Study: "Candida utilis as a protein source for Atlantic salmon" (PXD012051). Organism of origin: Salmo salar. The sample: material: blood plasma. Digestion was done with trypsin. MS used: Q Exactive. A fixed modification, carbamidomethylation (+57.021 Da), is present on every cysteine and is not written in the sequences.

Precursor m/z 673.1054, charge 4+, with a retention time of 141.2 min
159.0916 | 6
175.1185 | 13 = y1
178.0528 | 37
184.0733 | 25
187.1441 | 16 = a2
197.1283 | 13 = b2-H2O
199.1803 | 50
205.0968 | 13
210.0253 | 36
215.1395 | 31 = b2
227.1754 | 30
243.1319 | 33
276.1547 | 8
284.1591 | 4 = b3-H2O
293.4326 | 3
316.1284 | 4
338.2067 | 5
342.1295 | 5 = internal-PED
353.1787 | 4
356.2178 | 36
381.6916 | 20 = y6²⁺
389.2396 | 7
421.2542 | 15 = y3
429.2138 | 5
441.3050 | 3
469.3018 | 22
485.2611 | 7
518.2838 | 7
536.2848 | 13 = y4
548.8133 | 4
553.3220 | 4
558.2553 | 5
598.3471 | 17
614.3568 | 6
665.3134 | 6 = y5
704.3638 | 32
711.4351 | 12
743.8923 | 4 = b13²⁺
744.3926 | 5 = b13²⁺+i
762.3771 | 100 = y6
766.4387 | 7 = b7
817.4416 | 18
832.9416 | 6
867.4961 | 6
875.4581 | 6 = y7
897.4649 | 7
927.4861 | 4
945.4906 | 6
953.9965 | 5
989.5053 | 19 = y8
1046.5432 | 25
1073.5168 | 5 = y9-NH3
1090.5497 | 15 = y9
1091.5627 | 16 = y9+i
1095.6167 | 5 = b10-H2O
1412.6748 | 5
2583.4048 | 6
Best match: LTSLTHLFLSMNQLTNLPEDVFR
Confidence: 0.99
Mods: none; Mass error: -0.8 ppm; Intensity explained: 39%; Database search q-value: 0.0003; Organism: Salmo salar; Observed mass: 2688.392 Da; Stretches of unproven order: L1-T2, S3-L7, F8-Q13, V21-F22